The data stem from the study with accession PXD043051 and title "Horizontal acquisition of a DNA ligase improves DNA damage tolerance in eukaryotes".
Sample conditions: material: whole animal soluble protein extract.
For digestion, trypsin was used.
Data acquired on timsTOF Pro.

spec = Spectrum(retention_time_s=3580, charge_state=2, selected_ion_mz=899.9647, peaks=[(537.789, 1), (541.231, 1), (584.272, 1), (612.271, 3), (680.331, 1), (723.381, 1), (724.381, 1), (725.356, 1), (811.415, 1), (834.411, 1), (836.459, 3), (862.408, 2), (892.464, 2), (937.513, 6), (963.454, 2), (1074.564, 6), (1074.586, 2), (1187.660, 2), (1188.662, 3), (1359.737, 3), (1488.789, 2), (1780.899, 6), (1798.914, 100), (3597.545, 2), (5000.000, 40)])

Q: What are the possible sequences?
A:
1. YFETALHTINTGIYR	99%

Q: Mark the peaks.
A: 723.38 y6; 836.46 y7 +I; 937.51 y8 +T; 1074.56 y9 +H; 537.79 y9^2; 1187.66 y10 +L; 1359.74 y12 +TA; 1488.79 y13 +E; 541.23 b4; 612.27 b5 +A; 725.36 b6 +L; 862.41 b7 +H; 963.45 b8 +T; 584.27 a5; 834.41 a7; 1798.91 precursor; 1188.66 y10 13C

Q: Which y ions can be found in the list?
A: y6, y7, y8, y9, y10, y12 and y13.

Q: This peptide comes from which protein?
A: Glycosyltransferase family protein-like protein (B3G4Q4), residues 70 to 84.

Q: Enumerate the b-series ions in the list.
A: b4, b5, b6, b7 and b8.

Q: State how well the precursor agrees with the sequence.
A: The expected m/z is 899.9598, making the error +5.5 ppm.